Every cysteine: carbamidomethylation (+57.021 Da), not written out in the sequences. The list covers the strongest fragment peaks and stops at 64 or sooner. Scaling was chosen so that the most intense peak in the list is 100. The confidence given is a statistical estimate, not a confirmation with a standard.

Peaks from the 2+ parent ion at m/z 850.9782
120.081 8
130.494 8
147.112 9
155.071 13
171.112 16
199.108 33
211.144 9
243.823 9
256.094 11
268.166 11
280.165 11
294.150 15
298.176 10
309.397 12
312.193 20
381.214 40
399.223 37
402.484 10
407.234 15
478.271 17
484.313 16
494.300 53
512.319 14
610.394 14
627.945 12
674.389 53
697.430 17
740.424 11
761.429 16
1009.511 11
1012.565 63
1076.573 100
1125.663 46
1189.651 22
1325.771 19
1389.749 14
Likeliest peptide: TPLSLISEVSPVALM[Oxidation]K (confident, 99%)
PTMs: oxidation on M15; Chemical formula: C76H133N17O24S; Calculated mass: 1699.9430 Da; Explained intensity: 77%; Source protein: Xaa-Pro aminopeptidase ApepP isoform X1 (LOC113508972, A0A7E5X445); Neutral mass: 1699.942 Da; Residues whose order the peaks leave open: T1-P2, S7-V9, P11-V12
Peak annotations: 147.112 y1; 171.112 a2; 199.108 b2; 211.144 int PL; 268.166 int PVA; 280.165 int PLS-18; 294.150 y2; 298.176 int PLS; 312.193 b3; 381.214 b4-18; 399.223 b4; 407.234 y3; 478.271 y4; 494.300 b5-18; 610.394 y6-64; 674.389 y6; 697.430 y7-64; 761.429 y7; 1012.565 y10-64; 1076.573 y10; 1189.651 y11; 1325.771 y13-64; 1389.749 y13

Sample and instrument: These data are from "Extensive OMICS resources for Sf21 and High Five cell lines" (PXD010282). Organisms in this study: Spodoptera frugiperda and Trichoplusia ni. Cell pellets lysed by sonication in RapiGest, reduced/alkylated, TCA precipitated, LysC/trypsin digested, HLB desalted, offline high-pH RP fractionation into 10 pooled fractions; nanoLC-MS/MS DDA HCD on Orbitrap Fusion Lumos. Recorded for this sample: strain: High Five; material: cells; extract: tryptic peptides, high pH reversed-phase prefractionated; method: MaxQuant Andromeda peak list, HCD FTMS. Digestion of the proteins employed trypsin. Charge deconvolution was applied to those fragments whose charge was readable.